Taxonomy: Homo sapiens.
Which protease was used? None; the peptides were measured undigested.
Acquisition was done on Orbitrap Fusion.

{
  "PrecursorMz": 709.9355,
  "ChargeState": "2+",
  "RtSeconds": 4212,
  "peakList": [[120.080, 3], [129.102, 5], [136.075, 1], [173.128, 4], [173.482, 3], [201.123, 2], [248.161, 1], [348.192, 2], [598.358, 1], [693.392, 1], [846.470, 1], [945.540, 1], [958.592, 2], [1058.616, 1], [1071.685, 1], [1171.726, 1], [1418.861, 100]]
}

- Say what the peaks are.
  248.16 y2 +KT, 958.59 y9, 1071.69 y10 +I, 201.12 b2 +SL, 348.19 b3 +F, 846.47 b8, 945.54 b9 +V, 1058.62 b10 +L, 173.13 a2, 1418.86 prec, 120.08 immonium F

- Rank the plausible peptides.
  SLFIGEKAVLLKT 99%